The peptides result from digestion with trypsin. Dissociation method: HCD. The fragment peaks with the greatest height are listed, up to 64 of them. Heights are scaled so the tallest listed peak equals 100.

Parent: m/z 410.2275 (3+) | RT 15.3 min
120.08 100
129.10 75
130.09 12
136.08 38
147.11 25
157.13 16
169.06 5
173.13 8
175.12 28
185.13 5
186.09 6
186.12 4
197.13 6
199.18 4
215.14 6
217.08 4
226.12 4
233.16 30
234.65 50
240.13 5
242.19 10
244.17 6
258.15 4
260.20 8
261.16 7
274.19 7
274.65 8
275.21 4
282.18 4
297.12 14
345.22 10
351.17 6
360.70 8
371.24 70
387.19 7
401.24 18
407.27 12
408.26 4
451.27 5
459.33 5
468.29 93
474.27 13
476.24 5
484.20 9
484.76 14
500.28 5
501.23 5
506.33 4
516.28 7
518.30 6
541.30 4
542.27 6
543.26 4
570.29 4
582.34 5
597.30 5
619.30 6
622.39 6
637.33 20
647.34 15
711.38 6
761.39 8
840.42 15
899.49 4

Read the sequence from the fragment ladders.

With a charge of 3+, the precursor at m/z 410.2275 amounts to 1227.661 Da as a neutral molecule.

The y-ion series, read from the C-terminus, with a start of 19.018 (water plus a proton):
y1 175.12: +156.10 = R
y2 274.19: +99.07 = V
y3 371.24: +97.05 = P
y4 468.29: +97.05 = P
y5 582.34: +114.05 = N
y6 711.38: +129.04 = E
y7 840.42: +129.04 = E
From the final y ion to the full peptide (MH+): 388.25 = a stretch of undetermined residues

b ladder from the N-terminus, baseline proton = 1.007:
b2 261.16: +260.15 = tentatively F + L/I, order unknown
b4 518.30: +257.14 = tentatively E + K, or R + T, order unknown
b5 647.34: +129.04 = E
b6 761.39: +114.05 = N

Between the cleavages of b 261.16 and y 840.42, by the precursor mass: 128.10 = K

Result: (260.15 Da)KEENPPVR, incomplete where a mass is shown.

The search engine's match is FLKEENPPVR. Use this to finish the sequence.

FL accounts for the 260.15 gap (calc. 260.152).
The whole peptide comes to 1227.661 Da, against 1227.661 measured.

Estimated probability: 0.99
Peak labels: Imm-F 120.08 | y1 175.12 | y3++ 186.12 | int. PV 197.13 | a2 233.16 | y4++ 234.65 | int. KE-H2O 240.13 | int. LK 242.19 | int. KE 258.15 | b2 261.16 | y2 274.19 | y3 371.24 | int. KEE 387.19 | y4-NH3 451.27 | y4 468.29 | y8-NH3++ 476.24 | y8++ 484.76 | int. KEEN 501.23 | b4 518.30 | y9++ 541.30 | y5 582.34 | b5 647.34 | y6 711.38 | b6 761.39 | y7 840.42